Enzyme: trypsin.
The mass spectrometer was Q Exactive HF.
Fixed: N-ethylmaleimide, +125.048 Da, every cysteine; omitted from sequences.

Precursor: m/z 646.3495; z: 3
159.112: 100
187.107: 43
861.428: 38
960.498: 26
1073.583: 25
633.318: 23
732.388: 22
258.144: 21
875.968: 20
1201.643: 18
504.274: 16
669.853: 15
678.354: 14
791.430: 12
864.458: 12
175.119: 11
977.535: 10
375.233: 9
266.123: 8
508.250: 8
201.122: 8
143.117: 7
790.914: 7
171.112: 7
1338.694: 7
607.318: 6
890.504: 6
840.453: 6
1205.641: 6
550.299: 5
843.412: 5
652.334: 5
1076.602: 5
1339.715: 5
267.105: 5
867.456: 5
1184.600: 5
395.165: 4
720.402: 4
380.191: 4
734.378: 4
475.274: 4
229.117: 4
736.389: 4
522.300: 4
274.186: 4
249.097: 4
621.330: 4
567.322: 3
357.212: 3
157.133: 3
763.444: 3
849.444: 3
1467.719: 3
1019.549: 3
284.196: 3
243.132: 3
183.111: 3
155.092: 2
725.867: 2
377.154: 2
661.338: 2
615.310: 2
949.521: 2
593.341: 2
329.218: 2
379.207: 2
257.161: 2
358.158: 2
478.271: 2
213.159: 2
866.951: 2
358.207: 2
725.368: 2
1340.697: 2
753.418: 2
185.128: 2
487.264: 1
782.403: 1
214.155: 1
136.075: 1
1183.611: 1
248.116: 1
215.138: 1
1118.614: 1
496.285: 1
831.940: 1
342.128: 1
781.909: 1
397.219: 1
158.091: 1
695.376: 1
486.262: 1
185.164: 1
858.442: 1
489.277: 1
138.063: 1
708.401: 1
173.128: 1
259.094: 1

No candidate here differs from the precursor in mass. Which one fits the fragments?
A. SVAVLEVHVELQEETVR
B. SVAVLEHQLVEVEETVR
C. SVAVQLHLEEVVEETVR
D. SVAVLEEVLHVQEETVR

B. b and y ions that find a matching peak: 16 for A, 26 for B, 17 for C and 16 for D.

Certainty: 99%
Marked peaks: {"y1": 175.119, "y2": 274.186, "y3": 375.233, "y4": 504.274, "y5": 633.318, "y6": 732.388, "y7": 861.428, "y8": 960.498, "y9": 1073.583, "y10": 1201.643, "y11": 1338.694, "y11++": 669.853, "y12++": 734.378, "y13++": 790.914, "y14++": 840.453, "y15++": 875.968, "b2": 187.107, "b3": 258.144, "b4": 357.212, "b7": 736.389, "b8": 864.458, "b9": 977.535, "b9++": 489.277, "b10": 1076.602, "b11": 1205.641, "b14++": 781.909, "y1-NH3": 158.091, "y2-NH3": 257.161, "y3-NH3": 358.207, "y4-H2O": 486.262, "y5-H2O": 615.310, "y7-H2O": 843.412, "y10-NH3": 1184.600, "y11-NH3++": 661.338, "y12-H2O++": 725.368, "y12-NH3++": 725.867, "y13-NH3++": 782.403, "y14-NH3++": 831.940, "y15-H2O++": 866.951, "y15-NH3++": 867.456, "a2": 159.112, "a4": 329.218, "a7": 708.401, "internal VA-CO": 143.117, "internal VA": 171.112, "internal TV-CO": 173.128, "internal TV-H2O": 183.111, "internal VL-CO": 185.164, "internal TV": 201.122, "internal VL": 213.159, "internal LE-CO": 215.138, "internal VE": 229.117, "internal LE": 243.132, "internal HQ": 266.123, "internal AVL": 284.196, "internal EVE": 358.158, "internal EHQ-H2O": 377.154, "internal HQL": 379.207, "internal LEH": 380.191, "internal EHQ": 395.165, "internal LEHQ": 508.250}